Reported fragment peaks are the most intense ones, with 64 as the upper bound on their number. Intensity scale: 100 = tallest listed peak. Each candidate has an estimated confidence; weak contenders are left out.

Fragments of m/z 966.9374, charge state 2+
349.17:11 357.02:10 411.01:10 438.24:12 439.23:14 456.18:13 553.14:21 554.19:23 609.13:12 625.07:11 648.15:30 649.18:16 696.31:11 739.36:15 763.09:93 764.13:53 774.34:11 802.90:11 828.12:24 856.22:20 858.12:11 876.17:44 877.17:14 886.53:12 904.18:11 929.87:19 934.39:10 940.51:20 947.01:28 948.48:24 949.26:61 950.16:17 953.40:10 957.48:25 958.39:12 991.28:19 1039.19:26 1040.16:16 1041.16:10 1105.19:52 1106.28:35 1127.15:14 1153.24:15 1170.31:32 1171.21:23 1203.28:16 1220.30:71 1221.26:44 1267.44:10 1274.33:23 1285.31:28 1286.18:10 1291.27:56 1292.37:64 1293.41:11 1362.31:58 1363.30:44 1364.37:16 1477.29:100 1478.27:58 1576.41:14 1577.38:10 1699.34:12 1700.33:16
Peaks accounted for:
| m/z | ion |
|---|---|
| 648.15 | y6 |
| 763.09 | y7 +N[Deamidated] |
| 876.17 | y8 +L |
| 991.28 | y9 +D |
| 1105.19 | y10 +N |
| 1220.30 | y11 +D |
| 1291.27 | y12 +A |
| 1362.31 | y13 +A |
| 1477.29 | y14 +D |
| 739.36 | y14²⁺ |
| 1576.41 | y15 +V |
| 357.02 | b3 +QDL |
| 828.12 | b8 |
| 1170.31 | b11 +NDL |
| 1285.31 | b12 +N[Deamidated] |
| 858.12 | y8-H2O |
| 1203.28 | y11-NH3 |
| 1274.33 | y12-NH3 |
| 625.07 | b6-NH3 |
| 1039.19 | b10-H2O |
| 1153.24 | b11-NH3 |
| 553.14 | y10²⁺ or b5-H2O |
| 649.18 | y6 M+1 |
| 764.13 | y7 M+1 |
| 877.17 | y8 M+1 |
| 1106.28 | y10 M+1 |
| 1171.21 | b11 M+1 |
| 1221.26 | y11 M+1 |
| 1286.18 | b12 M+1 |
| 1363.30 | y13 M+1 |
| 1478.27 | y14 M+1 |
| 1577.38 | y15 M+1 |
Sequence: QDLVDAADNDLN[Deamidated]GLEDSK (prob. 95%)
Modifications: deamidation on N12
Chemical formula: C78H125N21O36
Calculated mass: 1931.8596 Da
Matched intensity: 66%
Bond coverage: 10 of 17
Neutral mass: 1931.860 Da

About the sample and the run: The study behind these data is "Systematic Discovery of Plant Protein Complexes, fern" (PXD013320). Source organism: Ceratopteris richardii. Experimental condition: run type: fraction series; material: frond extract; extract: native extract, size exclusion chromatography. Proteins were cut into peptides with trypsin. Acquisition instrument: Orbitrap Fusion. Expect fragment mass errors of up to 0.5 m/z.